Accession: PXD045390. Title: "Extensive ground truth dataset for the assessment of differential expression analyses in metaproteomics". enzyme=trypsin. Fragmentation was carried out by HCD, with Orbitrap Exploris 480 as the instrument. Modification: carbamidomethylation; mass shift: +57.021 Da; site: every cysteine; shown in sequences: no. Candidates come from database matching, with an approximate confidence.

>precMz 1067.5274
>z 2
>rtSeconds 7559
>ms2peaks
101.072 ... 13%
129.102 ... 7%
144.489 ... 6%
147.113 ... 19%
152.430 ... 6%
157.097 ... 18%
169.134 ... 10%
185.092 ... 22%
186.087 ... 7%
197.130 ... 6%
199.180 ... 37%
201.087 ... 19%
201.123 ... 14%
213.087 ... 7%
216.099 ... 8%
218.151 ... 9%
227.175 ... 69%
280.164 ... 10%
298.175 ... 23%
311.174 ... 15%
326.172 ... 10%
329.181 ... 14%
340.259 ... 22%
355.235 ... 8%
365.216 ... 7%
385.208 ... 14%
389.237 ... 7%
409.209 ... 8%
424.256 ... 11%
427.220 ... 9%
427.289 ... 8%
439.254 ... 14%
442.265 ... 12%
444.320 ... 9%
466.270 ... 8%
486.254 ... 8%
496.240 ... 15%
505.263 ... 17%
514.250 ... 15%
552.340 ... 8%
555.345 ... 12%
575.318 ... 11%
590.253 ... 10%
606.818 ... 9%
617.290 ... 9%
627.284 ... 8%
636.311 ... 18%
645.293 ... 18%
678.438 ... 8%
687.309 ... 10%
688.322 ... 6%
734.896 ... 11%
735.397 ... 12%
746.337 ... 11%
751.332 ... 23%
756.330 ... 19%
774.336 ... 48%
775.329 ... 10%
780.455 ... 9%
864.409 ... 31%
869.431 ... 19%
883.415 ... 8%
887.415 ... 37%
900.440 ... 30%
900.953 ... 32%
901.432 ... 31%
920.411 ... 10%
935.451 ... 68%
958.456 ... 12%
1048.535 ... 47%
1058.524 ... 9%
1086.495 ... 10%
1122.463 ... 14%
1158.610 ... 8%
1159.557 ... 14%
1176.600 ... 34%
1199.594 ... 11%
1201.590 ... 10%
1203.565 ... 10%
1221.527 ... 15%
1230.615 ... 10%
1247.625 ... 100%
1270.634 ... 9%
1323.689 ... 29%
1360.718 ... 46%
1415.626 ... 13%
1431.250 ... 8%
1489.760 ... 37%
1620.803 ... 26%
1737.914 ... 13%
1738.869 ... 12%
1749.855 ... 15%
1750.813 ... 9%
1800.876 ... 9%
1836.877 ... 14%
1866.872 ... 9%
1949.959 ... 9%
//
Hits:
#1 SPLSEMEIAQLALDMTDAAK (firm)
Modified residues: none | Formula: C90H152N22O33S2 | Monoisotopic mass: 2133.0334 Da | Bonds covered: 16 of 19 | Neutral mass: 2133.040 Da | Stretches of unproven order: S1-P2, T16-A18
Fragment assignments:
y1 +K	147.113
y2 +A	218.151
y5 +TDA	505.263
y6 +M	636.311
y7 +D	751.332
y8 +L	864.409
y9 +A	935.451
y10 +L	1048.535
y11 +Q	1176.600
y12 +A	1247.625
y13 +I	1360.718
y14 +E	1489.760
y15 +M	1620.803
y16 +E	1749.855
y17 +S	1836.877
y18 +L	1949.959
b2 +SP	185.092
b3 +L	298.175
b4 +S	385.208
b5 +E	514.250
b6 +M	645.293
b7 +E	774.336
b8 +I	887.415
b9 +A	958.456
b11 +QL	1199.594
b12 +A	1270.634
y1-H2O	129.102
y2-NH3	201.123
y11-NH3	1159.557
y12-NH3	1230.615
b3-H2O	280.164
b5-H2O	496.240
b6-H2O	627.284
b7-H2O	756.330
a2	157.097
a5	486.254
a7	746.337
precursor-H2O 2+	1058.524
int(PLSE)	427.220
immonium Q	101.072